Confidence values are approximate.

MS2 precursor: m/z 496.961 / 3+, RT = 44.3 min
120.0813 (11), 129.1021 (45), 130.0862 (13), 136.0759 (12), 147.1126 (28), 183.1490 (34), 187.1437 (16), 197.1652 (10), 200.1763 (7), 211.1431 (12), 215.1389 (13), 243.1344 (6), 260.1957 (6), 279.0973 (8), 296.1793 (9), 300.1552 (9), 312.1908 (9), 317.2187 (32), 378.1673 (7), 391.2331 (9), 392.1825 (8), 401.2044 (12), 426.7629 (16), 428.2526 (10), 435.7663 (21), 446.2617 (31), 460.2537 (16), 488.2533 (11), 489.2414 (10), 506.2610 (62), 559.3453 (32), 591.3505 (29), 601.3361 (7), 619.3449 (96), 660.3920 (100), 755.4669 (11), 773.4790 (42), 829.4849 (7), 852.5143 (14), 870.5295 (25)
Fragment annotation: 147.1126 [y1 +K], 260.1957 [y2 +L], 317.2187 [y3 +G], 446.2617 [y4 +E], 559.3453 [y5 +L], 660.3920 [y6 +T], 773.4790 [y7 +L], 870.5295 [y8 +P], 435.7663 [y8++], 391.2331 [b3 +KVY], 506.2610 [b4 +D], 619.3449 [b5 +I], 829.4849 [b7 +PL], 129.1021 [y1-H2O], 130.0862 [y1-NH3], 428.2526 [y4-H2O], 755.4669 [y7-H2O], 852.5143 [y8-H2O], 426.7629 [y8-H2O++], 211.1431 [b2-NH3], 488.2533 [b4-H2O], 601.3361 [b5-H2O], 200.1763 [a2], 591.3505 [a5], 187.1437 [int LT-CO], 215.1389 [int LT], 243.1344 [int LE], 279.0973 [int YD], 300.1552 [int LEG], 312.1908 [int PLT], 378.1673 [int VYD], 392.1825 [int YDI], 401.2044 [int TLEG], 136.0759 [imm. Y]
Interpretation: KVYDIPLTLEGLK
Estimated probability: 99%
Runners-up: none found
PTMs: none
Molecular formula: C70H117N15O20
Cleavages seen: 10 of 12
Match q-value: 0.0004
Measured neutral mass: 1487.861 Da

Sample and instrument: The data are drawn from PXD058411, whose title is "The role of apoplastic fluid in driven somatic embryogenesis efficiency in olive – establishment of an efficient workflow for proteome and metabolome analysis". Taxon: Olea europaea subsp. europaea. Recorded for this sample: strain: cultivar Galega vulgar, embryogenic line; material: conditioned culture medium (secretome). Digestion protease: trypsin. Recorded on Orbitrap Exploris 240.